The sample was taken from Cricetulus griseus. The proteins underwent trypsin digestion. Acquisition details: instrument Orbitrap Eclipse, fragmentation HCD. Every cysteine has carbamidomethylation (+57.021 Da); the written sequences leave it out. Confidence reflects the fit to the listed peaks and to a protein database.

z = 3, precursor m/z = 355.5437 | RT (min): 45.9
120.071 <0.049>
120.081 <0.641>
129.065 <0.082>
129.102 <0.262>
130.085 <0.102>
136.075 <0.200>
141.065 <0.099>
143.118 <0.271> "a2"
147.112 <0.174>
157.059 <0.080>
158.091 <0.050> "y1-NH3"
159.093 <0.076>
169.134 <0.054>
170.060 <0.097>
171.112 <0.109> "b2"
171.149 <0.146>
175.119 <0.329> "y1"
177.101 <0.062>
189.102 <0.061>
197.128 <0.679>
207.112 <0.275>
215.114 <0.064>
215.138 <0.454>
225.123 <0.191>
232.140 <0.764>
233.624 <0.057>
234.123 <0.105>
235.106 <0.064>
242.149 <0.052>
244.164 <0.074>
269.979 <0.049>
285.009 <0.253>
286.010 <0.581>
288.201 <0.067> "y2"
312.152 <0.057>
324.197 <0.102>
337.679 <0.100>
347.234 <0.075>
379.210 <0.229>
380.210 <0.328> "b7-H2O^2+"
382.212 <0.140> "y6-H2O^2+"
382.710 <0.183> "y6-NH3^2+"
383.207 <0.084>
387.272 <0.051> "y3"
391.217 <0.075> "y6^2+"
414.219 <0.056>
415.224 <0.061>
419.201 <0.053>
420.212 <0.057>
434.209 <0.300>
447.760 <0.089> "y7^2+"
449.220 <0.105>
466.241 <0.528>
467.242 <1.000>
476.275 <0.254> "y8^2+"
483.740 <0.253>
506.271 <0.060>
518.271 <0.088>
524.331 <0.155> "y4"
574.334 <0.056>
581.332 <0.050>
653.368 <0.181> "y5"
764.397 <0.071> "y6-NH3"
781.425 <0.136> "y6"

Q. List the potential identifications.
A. {"LGLQEHVIR": "very strong, 99%"}

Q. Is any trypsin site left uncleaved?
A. No missed cleavages.

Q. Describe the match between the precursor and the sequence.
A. The calculated m/z is 355.5452, so the error is -4.3 ppm.